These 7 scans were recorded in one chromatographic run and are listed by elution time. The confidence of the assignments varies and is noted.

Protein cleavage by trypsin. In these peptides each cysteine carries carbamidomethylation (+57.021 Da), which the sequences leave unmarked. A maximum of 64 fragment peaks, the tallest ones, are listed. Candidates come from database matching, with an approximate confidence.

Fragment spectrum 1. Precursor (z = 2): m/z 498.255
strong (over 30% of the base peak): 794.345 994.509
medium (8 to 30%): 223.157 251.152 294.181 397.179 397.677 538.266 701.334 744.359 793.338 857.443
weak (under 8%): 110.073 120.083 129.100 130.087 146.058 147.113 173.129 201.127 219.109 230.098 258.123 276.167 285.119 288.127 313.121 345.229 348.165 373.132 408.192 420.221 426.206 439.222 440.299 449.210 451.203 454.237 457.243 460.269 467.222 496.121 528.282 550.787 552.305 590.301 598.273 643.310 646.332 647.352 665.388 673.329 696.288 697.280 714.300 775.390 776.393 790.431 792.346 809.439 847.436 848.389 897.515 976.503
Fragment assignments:
147.11  y1
439.22  y3
552.31  y4
665.39  y5
809.44  y7
130.09  y1-NH3
426.21  b5-H2O
Putative peptide: EGGSLIYEK (prob. 90%)
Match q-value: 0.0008
Precursor neutral mass: 994.495 Da
Likely co-fragmented peptide: HLTDAYFK [z=2] - b2 251.15, y2 294.18, y3 457.24, y4 528.28, b5 538.27, y5 643.31, y6 744.36, y7 857.44

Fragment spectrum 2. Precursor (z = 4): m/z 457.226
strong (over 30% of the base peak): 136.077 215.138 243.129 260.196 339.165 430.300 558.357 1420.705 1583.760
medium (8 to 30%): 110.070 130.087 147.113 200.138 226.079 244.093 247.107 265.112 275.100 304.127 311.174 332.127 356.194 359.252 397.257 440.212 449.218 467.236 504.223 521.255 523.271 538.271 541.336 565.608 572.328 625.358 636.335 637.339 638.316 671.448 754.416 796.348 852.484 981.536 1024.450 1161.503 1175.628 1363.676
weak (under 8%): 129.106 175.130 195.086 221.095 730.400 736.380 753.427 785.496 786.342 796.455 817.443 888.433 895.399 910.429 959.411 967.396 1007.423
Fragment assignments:
147.11  y1
260.20  y2
397.26  y3
625.36  y5
753.43  y6
852.48  y7
981.54  y8
1175.63  y10
1363.68  y12
1420.71  y13
1583.76  y14
130.09  y1-NH3
215.14  a2
110.07  immonium H
136.08  immonium Y
Putative peptide: LEYGGMGHEVQVEHIK (prob. 99%)
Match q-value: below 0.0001
Precursor neutral mass: 1824.875 Da

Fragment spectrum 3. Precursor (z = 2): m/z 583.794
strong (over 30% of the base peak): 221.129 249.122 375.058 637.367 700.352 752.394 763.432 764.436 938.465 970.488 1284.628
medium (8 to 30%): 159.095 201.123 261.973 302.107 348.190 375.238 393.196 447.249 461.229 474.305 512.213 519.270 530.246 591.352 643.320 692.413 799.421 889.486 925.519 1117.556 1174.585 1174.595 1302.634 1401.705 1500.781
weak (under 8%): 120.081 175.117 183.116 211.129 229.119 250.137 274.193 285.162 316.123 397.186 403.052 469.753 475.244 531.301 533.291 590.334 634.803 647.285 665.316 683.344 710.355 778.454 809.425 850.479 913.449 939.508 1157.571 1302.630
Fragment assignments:
175.12  y1
375.24  y3
474.31  y4
637.37  y5
752.39  y6
938.47  y7
519.27  y8^2+
229.12  b2
461.23  y7-NH3^2+
397.19  b3-H2O
512.21  b4-H2O
201.12  a2
Putative peptide: EVWDYVTVR (prob. 99%)
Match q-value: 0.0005
Precursor neutral mass: 1165.573 Da

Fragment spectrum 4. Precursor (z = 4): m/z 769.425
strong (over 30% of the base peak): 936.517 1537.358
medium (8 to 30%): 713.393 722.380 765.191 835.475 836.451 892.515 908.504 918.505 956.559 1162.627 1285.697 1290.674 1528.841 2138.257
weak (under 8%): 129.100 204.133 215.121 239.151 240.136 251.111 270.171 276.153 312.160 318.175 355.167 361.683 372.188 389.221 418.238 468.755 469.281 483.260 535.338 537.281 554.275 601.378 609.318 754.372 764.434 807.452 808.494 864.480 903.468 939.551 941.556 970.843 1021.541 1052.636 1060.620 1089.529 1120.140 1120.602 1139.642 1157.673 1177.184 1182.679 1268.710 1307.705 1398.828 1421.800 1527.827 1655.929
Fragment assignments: none made
Putative peptide: no peptide assigned
Precursor neutral mass: 3073.671 Da

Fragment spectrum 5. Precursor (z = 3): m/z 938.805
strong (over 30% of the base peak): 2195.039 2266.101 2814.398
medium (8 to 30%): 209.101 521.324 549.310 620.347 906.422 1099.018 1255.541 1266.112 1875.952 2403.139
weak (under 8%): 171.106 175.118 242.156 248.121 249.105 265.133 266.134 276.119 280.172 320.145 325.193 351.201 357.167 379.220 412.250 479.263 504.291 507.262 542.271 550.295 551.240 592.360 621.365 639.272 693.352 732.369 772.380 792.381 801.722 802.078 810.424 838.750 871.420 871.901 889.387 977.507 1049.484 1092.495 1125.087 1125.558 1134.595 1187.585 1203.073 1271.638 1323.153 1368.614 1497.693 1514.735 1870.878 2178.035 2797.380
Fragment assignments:
175.12  y1
693.35  y10^2+
1514.74  y11
871.42  y13^2+
1870.88  y14
2195.04  y17
2266.10  y18
2403.14  y19
1266.11  y20^2+
412.25  b4
549.31  b5
620.35  b6
542.27  y4-NH3
792.38  y6-NH3
906.42  y7-NH3
1092.50  y8-NH3
1255.54  y9-NH3
1497.69  y11-NH3
2178.04  y17-NH3
2814.40  precursor
209.10  int(HA)
Putative peptide: GIIQHAPNLENIELYWNSYNNRR (prob. 90%)
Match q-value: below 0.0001
Precursor neutral mass: 2813.393 Da

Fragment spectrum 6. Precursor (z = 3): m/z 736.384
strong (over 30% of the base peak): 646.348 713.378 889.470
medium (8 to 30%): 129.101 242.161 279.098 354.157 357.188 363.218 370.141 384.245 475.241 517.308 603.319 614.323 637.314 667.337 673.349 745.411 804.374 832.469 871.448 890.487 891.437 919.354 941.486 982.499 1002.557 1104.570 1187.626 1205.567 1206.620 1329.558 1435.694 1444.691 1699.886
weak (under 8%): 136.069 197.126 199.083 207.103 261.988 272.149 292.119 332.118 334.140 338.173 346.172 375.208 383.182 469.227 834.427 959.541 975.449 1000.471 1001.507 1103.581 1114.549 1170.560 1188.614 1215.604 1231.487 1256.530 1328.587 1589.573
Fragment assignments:
517.31  y4
646.35  y5
745.41  y6
889.47  y8
1002.56  y9
1103.58  y10
614.32  b6
713.38  b7
357.19  b7^2+
941.49  b9
1104.57  b10
603.32  b11^2+
871.45  y8-H2O
1187.63  b11-H2O
Putative peptide: KLGADEVIDYTLGSVEEQLK (prob. 90%)
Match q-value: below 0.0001
Precursor neutral mass: 2206.130 Da

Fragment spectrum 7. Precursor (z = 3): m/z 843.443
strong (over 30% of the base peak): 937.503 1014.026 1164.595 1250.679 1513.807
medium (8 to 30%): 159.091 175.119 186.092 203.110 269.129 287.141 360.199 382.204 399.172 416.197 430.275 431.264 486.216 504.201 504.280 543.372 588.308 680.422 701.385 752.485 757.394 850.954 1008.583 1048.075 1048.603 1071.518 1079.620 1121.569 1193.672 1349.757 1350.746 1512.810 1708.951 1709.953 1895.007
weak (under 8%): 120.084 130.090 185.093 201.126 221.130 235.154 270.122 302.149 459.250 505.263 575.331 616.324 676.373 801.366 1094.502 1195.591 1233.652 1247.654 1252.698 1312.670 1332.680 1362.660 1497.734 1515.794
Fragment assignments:
175.12  y1
430.28  y4
543.37  y5
680.42  y6
1008.58  y9
1079.62  y10
1193.67  y11
1250.68  y12
1349.76  y13
1512.81  y14
1708.95  y16
186.09  b2
287.14  b3
1233.65  y12-NH3
269.13  b3-H2O
416.20  b4-H2O
504.20  b5-NH3
616.32  b6-H2O
120.08  immonium F
159.09  immonium W
1513.81  y14 isotope
1709.95  y16 isotope
Putative peptide: NATFSIANPVYVGNAAWAHILAAR as its M+1 isotope (prob. 90%)
Precursor neutral mass: 2527.307 Da (M+1 peak)